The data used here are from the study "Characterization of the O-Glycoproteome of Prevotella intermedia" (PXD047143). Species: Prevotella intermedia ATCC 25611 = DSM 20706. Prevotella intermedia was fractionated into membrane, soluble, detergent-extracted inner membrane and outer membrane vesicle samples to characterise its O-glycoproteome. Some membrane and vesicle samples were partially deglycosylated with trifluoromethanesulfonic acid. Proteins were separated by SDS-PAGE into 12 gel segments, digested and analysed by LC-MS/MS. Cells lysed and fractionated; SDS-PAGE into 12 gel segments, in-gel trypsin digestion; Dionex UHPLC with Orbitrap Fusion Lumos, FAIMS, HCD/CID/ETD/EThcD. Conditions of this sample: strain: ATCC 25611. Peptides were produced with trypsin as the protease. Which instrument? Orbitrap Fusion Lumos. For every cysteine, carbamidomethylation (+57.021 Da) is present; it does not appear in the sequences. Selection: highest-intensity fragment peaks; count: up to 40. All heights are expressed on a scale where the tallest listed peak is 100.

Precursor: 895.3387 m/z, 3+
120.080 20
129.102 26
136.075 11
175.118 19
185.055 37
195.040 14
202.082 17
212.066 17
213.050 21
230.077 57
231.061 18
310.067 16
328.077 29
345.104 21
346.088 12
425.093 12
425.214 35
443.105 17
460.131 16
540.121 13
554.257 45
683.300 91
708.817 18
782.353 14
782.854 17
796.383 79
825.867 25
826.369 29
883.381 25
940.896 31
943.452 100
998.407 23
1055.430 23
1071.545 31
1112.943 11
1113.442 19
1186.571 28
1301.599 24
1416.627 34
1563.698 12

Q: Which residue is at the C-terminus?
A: Arginine, symbol R.

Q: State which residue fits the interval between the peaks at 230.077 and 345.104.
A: A residue mass of 115.027, that of aspartate (D), matches the observed gap of 115.027.

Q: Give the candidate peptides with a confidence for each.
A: DNDDDNDDDSFDDDKFIEESYR
Assignment confidence: 0.99

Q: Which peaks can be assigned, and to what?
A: imm. F = 120.080; imm. Y = 136.075; y1 = 175.118; a2 = 202.082; b2-H2O = 212.066; b2-NH3 = 213.050; b2 = 230.077; internal-DD = 231.061; b3-NH3 = 328.077; b3 = 345.104; internal-DDD = 346.088; y3 = 425.214; b4-NH3 = 443.105; b4 = 460.131; y4 = 554.257; y5 = 683.300; y11++ = 708.817; y12++ = 782.353; y12++ isotope = 782.854; y6 = 796.383; y13++ = 825.867; y13++ isotope = 826.369; y14++ = 883.381; y15++ = 940.896; y7 = 943.452; y16++ = 998.407; y17++ = 1055.430; y8 = 1071.545; y18++ = 1112.943; y18++ isotope = 1113.442; y9 = 1186.571; y10 = 1301.599; y11 = 1416.627; y12 = 1563.698